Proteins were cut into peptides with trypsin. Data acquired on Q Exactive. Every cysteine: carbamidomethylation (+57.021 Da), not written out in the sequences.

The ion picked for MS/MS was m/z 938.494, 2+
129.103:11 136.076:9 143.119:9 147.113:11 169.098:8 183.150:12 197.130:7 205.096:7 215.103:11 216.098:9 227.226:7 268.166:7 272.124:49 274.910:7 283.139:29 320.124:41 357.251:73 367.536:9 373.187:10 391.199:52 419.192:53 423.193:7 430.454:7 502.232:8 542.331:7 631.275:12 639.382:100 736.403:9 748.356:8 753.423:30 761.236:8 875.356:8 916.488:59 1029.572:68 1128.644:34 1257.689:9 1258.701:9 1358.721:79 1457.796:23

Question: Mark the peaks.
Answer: 147.113: y1, 357.251: y3, 542.331: y5, 639.382: y6, 753.423: y7, 916.488: y8, 1029.572: y9, 1128.644: y10, 1257.689: y11, 1358.721: y12, 1457.796: y13, 215.103: b2, 272.124: b3, 419.192: b4, 748.356: b7, 129.103: y1-H2O, 736.403: y7-NH3, 391.199: a4, 205.096: int GF, 283.139: int PGQ, 320.124: int DGF, 136.076: immonium Y, 1258.701: y11 isotope

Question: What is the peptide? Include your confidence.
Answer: VDGFVTEVLYNPGQPIK
How sure: 99%

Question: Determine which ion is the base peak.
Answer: Assignment for m/z 639.382: y6, i.e. the last 6 residues (PGQPIK), charge 1+.

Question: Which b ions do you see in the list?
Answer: b2, b3, b4 and b7.

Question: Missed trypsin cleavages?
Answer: Zero missed sites.